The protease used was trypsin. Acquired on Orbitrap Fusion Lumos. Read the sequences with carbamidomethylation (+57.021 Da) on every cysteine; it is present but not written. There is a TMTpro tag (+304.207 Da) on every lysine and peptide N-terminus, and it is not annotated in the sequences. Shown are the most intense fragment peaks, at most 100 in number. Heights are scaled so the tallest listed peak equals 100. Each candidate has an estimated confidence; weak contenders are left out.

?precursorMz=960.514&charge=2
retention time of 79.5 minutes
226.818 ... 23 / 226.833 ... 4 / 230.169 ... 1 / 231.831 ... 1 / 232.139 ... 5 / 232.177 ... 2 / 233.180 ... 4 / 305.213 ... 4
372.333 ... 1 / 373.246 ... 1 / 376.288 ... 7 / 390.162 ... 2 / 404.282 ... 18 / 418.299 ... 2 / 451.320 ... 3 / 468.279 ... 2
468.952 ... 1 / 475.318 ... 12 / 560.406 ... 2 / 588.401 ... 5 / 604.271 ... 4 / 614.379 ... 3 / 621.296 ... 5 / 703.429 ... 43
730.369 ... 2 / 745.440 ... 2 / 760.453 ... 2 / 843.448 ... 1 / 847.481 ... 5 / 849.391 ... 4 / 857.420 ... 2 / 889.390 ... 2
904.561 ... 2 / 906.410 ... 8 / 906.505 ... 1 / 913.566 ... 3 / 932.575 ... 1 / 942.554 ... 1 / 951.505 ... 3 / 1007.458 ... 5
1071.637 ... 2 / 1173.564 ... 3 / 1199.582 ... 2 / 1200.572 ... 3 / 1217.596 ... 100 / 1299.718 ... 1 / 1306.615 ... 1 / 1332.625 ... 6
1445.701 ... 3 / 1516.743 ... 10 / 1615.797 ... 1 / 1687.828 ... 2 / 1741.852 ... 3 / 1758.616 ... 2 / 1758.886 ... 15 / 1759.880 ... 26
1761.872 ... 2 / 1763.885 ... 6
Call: VALDPLTGPMPYQ[+0.9840]GR
Certainty: 0.95
Bonds covered: 9 of 14
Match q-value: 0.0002
Neutral mass: 1919.013 Da
Order not fixed by the main ion series: P5-L6, P9-M10, P11-Q13, G14-R15
Peak identities: y2 +GR 232.139, y5 +PYQ[+0.9840] 621.296, y7 +PM 849.391, y8 +G 906.410, y9 +T 1007.458, y11 +PL 1217.596, y12 +D 1332.625, y13 +L 1445.701, y14 +A 1516.743, b1 +V 404.282, b2 +A 475.318, b3 +L 588.401, b4 +D 703.429, b6 +PL 913.566, b8 +TG 1071.637, b10 +PM 1299.718, y5-NH3 604.271, y8-NH3 889.390, y11-H2O 1199.582, y11-NH3 1200.572, a1 376.288, a3 560.406, prec-H2O^2 951.505, internal-PYQ[+0.9840] 390.162, whole tag 305.213